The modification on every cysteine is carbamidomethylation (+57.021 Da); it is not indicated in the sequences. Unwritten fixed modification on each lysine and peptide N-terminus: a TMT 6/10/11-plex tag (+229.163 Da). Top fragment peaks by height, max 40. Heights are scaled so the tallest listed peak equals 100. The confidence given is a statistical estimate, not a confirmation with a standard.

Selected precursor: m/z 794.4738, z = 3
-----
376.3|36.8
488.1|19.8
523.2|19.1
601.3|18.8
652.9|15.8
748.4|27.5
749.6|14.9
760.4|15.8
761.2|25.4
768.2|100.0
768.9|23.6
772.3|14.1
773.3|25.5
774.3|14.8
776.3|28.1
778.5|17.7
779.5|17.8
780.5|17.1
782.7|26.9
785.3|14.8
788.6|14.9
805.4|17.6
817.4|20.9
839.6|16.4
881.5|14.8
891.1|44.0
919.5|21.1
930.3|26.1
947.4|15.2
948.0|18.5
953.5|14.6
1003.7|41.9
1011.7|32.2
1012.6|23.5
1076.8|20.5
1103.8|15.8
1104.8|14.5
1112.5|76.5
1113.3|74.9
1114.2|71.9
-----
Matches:
1. EEIFGPVQQIMKFK 99%
Bonds covered: 7 of 13; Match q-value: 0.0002; Organism: Homo sapiens; Neutral mass: 2380.400 Da; Stretches of unproven order: E1-E2, P6-I10, M11-K12
Labelled peaks:
y11^2 891.1
b13^2 1003.7
y1 376.3
y4 1011.7
b4 748.4
b12^2 930.3
y4+i 1012.6
y10^2 817.4
b2 488.1
y2 523.2
b3 601.3
y12^2 948.0
b5 805.4

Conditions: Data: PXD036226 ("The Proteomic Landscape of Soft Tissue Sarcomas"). The sample originates from Homo sapiens. Recorded for this sample: material: formalin-fixed paraffin-embedded tumour tissue; clinical group: soft tissue sarcoma; mixed: 10 sarcoma patient samples plus pooled reference; fraction: high-pH fraction 05. Protease for the digest: trypsin. Data were collected with CID fragmentation on Orbitrap Fusion Lumos. Fragments were measured at unit resolution, so match them within 0.5 m/z.